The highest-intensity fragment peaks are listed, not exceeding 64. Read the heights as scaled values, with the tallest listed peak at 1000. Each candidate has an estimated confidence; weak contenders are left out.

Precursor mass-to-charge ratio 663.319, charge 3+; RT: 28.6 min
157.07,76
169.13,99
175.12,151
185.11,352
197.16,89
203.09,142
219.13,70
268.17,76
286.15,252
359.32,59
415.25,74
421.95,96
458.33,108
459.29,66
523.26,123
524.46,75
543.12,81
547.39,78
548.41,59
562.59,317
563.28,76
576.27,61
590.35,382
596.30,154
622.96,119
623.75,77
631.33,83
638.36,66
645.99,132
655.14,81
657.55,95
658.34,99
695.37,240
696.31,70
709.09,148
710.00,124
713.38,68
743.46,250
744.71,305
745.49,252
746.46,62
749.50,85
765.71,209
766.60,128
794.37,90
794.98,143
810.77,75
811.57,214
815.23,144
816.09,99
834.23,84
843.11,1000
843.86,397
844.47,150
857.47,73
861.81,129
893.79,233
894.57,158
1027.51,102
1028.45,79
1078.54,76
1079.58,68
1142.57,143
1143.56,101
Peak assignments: 175.12 [a2], 185.11 [b2-H2O], 203.09 [b2], 421.95 [y8^2+], 523.26 [y5], 562.59 [y17^3+], 596.30 [y18^3+], 638.36 [y6], 657.55 [prec-H2O^3+], 695.37 [y7], 696.31 [y7 isotope], 744.71 [y15^2+], 794.37 [y16^2+], 843.11 [y17^2+], 893.79 [y18^2+], 1027.51 [y11], 1028.45 [y11 isotope], 1142.57 [y12], 1143.56 [y12 isotope]
Top candidate: TTTPVAFKDGGAFGDGTM(ox)AK (prob. 0.99)
Modifications: oxidation on M18
Molecular formula: C86H134N22O30S
Matched intensity: 41%
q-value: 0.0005
From protein: Cellulosome anchoring protein cohesin region (Ccel_0728, B8I7V0)
Species: Ruminiclostridium cellulolyticum
Residues the ladder does not order: A6-K8, G10-A12, G16-K20

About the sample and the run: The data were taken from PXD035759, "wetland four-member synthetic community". Conditions of this sample: organism: Ruminiclostridium cellulolyticum + Desulfovibrio vulgaris + Methanospirillum hungatei + Methanosaeta concilii; strain: H10 + Hildenborough + JF-1 + GP6; material: cells (quad-culture cell pellet); medium: modified VM medium with 10 g/L cellulose. The protease here was trypsin. These are HCD spectra acquired on LTQ Orbitrap Elite. Fragment tolerance: 0.5 m/z.